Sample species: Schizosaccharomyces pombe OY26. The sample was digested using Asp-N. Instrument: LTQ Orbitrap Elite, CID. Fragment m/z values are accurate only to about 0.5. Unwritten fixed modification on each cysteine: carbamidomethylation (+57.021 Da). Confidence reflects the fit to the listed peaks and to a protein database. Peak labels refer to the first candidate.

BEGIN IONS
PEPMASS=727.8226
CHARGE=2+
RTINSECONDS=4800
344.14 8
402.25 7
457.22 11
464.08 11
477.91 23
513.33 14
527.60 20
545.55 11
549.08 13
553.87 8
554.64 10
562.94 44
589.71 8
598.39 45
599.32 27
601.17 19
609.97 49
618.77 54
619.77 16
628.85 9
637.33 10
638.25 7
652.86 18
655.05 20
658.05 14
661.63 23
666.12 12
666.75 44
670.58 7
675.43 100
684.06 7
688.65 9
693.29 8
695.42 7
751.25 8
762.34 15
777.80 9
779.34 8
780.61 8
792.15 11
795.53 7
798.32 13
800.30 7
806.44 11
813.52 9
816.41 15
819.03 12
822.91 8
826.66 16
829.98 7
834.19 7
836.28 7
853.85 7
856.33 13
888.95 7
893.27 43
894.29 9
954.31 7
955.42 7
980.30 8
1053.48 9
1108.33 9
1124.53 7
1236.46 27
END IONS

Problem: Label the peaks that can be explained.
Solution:
457.22	y4-H2O
554.64	b9²⁺
618.77	b10²⁺
675.43	b11²⁺
693.29	y6
762.34	b6
856.33	y7
893.27	b7
894.29	b7 iso1
980.30	b8
1108.33	b9
1236.46	b10

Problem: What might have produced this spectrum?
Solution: DHFAQYMSQQIS (0.99)

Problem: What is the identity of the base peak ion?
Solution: m/z 675.43 is due to b11²⁺, that is, the first 11 residues (DHFAQYMSQQI), charge 2+.

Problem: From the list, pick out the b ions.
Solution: b6, b7, b8, b9, b10 and b11.